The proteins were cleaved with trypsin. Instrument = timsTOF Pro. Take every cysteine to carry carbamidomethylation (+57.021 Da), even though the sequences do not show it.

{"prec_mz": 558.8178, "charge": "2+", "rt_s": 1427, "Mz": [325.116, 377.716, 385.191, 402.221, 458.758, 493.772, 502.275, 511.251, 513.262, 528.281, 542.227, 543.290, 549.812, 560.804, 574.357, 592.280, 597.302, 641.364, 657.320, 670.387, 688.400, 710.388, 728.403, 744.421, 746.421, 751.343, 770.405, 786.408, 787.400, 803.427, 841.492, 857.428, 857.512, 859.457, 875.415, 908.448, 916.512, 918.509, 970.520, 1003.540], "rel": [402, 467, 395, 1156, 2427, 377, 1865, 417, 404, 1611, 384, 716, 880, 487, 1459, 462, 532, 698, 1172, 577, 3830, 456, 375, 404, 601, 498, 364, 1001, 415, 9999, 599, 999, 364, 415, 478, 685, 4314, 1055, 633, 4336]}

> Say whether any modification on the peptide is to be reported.
Nope.

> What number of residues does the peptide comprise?
Residue count: 10.

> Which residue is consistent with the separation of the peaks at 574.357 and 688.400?
The gap amounts to 114.043; the matching residue is asparagine (N) at residue mass 114.043.

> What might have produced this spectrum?
LSIDNGKLEK [99%]

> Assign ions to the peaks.
574.36 (y_5), 688.40 (y_6 +N), 803.43 (y_7 +D), 402.22 (y_7^2+), 916.51 (y_8 +I), 458.76 (y_8^2+), 1003.54 (y_9 +S), 502.28 (y_9^2+), 728.40 (b_7), 970.52 (b_9 +LE), 670.39 (y_6-H2O), 786.41 (y_7-NH3), 710.39 (b_7-H2O), 549.81 (precursor-H2O^2+)

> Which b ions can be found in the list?
b7 and b9.